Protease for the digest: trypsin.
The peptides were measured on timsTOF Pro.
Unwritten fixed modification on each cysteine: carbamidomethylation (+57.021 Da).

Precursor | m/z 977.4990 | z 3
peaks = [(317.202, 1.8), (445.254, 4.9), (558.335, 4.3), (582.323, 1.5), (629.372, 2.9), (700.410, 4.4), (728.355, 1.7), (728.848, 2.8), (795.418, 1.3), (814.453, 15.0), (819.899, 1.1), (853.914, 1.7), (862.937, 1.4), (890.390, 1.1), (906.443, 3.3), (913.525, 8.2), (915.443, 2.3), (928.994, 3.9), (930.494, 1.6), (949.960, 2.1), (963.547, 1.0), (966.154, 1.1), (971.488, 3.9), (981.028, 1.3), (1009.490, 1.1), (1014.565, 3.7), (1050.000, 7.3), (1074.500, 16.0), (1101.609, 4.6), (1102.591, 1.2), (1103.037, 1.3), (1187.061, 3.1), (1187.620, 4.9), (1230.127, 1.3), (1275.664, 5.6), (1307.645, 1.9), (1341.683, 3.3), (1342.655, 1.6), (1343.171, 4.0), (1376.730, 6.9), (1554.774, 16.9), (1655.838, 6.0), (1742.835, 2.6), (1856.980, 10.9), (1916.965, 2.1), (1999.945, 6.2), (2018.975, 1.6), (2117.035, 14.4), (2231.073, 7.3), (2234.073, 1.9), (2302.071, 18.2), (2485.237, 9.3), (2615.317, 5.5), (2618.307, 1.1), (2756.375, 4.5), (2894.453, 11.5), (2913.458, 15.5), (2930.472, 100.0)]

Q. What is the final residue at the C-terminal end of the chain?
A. Arginine (R).

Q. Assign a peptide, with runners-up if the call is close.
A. YAQEHNFAIPAVNVTSSSTVNAALQAAR
ID confidence: secure, 99%

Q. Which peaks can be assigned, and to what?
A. {"445.254": "y4", "558.335": "y5", "582.323": "int. PAVNVT", "629.372": "y6", "700.410": "y7", "728.355": "b13^2", "795.418": "y16^2", "814.453": "y8", "819.899": "b15-17^2", "862.937": "b16-18^2", "890.390": "b7", "906.443": "b17-18^2", "913.525": "y9", "915.443": "b17^2", "928.994": "y19^2", "949.960": "b18-18^2", "971.488": "p-18^3", "1009.490": "b19^2", "1014.565": "y10", "1050.000": "b20-18^2", "1074.500": "b9", "1101.609": "y11", "1187.061": "b23^2", "1275.664": "y13", "1307.645": "b25^2", "1343.171": "b26^2", "1376.730": "y14", "1554.774": "b14", "1655.838": "b15", "1742.835": "b16", "1856.980": "y19", "1999.945": "b19-18", "2117.035": "b20", "2231.073": "b21", "2302.071": "b22", "2756.375": "b27", "2930.472": "p"}

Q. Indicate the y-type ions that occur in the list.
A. y4, y5, y6, y7, y8, y9, y10, y11, y13, y14, y16 and y19.